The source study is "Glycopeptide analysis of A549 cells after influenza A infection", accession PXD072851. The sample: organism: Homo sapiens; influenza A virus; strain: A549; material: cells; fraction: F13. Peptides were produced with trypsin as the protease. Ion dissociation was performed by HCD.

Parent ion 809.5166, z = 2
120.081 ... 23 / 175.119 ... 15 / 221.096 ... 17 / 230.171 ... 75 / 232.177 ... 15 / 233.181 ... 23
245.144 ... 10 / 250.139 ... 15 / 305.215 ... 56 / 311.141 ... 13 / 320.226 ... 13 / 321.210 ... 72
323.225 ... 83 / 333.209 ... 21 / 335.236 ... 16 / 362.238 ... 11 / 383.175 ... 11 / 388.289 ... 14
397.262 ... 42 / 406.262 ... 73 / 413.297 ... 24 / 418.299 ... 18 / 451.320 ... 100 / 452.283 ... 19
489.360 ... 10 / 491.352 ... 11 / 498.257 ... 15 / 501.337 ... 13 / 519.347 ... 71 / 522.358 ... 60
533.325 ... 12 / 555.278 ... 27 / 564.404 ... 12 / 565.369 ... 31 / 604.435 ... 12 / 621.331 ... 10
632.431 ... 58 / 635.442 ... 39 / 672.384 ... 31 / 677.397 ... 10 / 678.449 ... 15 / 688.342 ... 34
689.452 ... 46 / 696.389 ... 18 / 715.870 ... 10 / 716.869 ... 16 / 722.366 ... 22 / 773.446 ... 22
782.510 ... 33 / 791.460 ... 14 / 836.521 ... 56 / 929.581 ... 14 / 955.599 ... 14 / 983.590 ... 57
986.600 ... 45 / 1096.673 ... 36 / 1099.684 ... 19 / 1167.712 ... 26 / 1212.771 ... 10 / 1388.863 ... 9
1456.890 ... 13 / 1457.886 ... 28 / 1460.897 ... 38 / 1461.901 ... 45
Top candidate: [TMTpro]-TLLGFFLAK[TMTpro] (prob. 99%)
Mods: a TMTpro tag on the N-terminus and a TMTpro tag on K9
Formula: C67[13C]14H130N12[15N]4O17
Mass error: +2.2 ppm
Explained intensity: 47%
Cleavages seen: 8 of 8
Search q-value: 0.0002
Protein: DNA polymerase alpha catalytic subunit (POLA1, P09884)
Organism: Homo sapiens
Order taken from the database: none
Interpreted peaks: 120.08 = F immonium, 305.22 = cleaved tag, 406.26 = b1, 451.32 = y1, 491.35 = a2, 501.34 = b2-H2O, 519.35 = b2, 522.36 = y2, 604.44 = a3, 632.43 = b3, 635.44 = y3, 689.45 = b4, 782.51 = y4, 836.52 = b5, 929.58 = y5, 955.60 = a6, 983.59 = b6, 986.60 = y6, 1096.67 = b7, 1099.68 = y7, 1167.71 = b8, 1212.77 = y8